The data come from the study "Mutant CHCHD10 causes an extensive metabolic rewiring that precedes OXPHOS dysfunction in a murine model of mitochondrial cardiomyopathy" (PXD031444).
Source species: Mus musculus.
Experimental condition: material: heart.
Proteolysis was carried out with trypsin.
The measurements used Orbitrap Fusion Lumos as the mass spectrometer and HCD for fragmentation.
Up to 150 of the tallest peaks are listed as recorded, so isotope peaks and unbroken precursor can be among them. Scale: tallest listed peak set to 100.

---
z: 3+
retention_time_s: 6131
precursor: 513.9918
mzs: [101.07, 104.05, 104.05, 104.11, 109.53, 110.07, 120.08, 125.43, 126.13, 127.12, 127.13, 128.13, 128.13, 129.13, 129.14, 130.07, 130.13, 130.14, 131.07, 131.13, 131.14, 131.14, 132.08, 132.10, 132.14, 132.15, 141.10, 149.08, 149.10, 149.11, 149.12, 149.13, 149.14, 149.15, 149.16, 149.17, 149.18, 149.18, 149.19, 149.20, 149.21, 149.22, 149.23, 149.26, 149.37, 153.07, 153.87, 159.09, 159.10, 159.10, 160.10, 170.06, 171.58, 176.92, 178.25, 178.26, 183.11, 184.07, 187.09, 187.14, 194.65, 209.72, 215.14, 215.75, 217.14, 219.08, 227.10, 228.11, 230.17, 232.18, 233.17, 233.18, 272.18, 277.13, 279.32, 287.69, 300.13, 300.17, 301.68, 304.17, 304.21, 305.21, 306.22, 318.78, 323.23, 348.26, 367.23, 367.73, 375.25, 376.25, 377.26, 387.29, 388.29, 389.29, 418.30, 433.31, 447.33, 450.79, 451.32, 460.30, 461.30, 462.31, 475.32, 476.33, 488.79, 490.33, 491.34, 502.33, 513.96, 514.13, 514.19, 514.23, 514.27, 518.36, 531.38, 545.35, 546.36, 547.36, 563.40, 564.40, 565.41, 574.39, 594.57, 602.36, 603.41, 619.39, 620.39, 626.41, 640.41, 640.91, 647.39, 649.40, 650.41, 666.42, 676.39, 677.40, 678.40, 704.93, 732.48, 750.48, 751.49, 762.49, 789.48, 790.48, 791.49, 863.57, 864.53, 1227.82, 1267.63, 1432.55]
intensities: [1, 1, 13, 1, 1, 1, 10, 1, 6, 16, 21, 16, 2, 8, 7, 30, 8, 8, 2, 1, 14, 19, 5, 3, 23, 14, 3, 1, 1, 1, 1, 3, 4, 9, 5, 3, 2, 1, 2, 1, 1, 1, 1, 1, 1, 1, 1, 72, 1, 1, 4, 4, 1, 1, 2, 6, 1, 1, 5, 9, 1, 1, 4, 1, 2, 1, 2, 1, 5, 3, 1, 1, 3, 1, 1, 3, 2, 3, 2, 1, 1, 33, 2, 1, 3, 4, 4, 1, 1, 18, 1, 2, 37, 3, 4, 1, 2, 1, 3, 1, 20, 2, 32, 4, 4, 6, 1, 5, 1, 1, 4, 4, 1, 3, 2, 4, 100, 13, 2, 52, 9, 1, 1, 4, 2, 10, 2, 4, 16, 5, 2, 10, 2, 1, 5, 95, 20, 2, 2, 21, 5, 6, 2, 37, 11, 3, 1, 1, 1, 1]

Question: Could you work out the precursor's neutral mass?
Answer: First m/z − 1.00728, then × 3: 1538.954 Da.

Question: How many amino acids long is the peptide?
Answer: 8 residues.

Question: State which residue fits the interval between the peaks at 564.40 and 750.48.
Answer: That is a gap of 186.08, so it matches tryptophan (W) (residue mass 186.08).

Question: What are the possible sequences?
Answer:
- [+304.2071]-AVAMLWK[+304.2071]L 0.99

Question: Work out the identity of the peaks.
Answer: 104.05 Imm-M, 126.13 reporter, 127.12 reporter, 127.13 reporter, 128.13 reporter, 128.13 reporter, 129.13 reporter, 129.14 reporter, 130.13 reporter, 130.14 reporter, 131.13 reporter, 131.14 reporter, 131.14 reporter, 132.14 reporter, 132.15 reporter, 159.09 Imm-W, 160.10 Imm-W 13C, 272.18 int(LW-28), 300.17 int(LW), 305.21 cleaved tag, 306.22 cleaved tag 13C, 348.26 a1, 367.23 y3-17(2+), 367.73 y3-17(2+) 13C, 376.25 b1, 377.26 b1 13C, 447.33 a2, 475.32 b2, 476.33 b2 13C, 518.36 a3, 546.36 b3, 547.36 b3 13C, 564.40 y2, 565.41 y2 13C, 619.39 int(WK[+304.2071]), 620.39 int(WK[+304.2071]) 13C, 649.40 a4, 650.41 a4 13C, 677.40 b4, 678.40 b4 13C, 704.93 b7(2+), 732.48 y3-18, 750.48 y3, 751.49 y3 13C, 762.49 a5, 790.48 b5, 791.49 b5 13C, 863.57 y4